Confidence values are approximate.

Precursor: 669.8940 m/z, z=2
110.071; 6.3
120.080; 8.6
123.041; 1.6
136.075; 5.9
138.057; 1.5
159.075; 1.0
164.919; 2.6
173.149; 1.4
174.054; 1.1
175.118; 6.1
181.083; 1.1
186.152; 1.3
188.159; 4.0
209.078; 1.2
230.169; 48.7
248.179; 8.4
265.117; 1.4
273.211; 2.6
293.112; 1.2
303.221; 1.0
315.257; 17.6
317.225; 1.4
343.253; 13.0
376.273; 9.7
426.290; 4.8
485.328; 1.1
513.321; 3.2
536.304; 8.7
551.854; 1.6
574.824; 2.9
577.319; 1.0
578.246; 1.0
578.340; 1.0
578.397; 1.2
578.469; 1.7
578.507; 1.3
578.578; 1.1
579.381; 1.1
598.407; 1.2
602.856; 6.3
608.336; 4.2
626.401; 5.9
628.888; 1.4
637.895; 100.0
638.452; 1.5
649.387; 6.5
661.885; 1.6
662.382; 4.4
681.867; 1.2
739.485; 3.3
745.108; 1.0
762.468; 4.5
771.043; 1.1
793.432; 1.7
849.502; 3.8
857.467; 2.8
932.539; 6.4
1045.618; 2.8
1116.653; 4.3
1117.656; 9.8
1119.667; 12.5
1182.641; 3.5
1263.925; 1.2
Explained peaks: {"230.169": "whole tag", "315.257": "a(1)", "343.253": "b(1)", "376.273": "y(1)", "426.290": "b(2)-CH4SO", "513.321": "b(3)-CH4SO", "536.304": "y(2)", "577.319": "b(3)", "626.401": "b(4)-CH4SO", "637.895": "precursor-CH4SO^2", "649.387": "y(3)", "739.485": "b(5)-CH4SO", "762.468": "y(4)", "849.502": "y(5)", "932.539": "y(6)-CH4SO"}
Candidate sequences:
  [TMT6plex]-LM[Oxidation]SLLC[Carbamidomethyl]K[TMT6plex] (99%)
Calculated monoisotopic mass: 1337.7817 Da; Cleavages seen: 6 of 6; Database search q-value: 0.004; Precursor neutral mass: 1337.773 Da; Stretches of unproven order: none

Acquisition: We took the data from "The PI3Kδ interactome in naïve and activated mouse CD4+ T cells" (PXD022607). The sample was taken from Mus musculus. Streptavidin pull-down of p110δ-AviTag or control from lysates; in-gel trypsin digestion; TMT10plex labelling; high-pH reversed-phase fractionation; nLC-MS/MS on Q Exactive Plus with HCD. The sample: material: CD4+ T cell blasts; extract: streptavidin affinity purification; mixed: p110δ-AviTag vs control pull-down, unstimulated vs TCR-stimulated. Enzyme: trypsin. The peptide ions were fragmented by HCD; the mass spectrometer was Q Exactive Plus.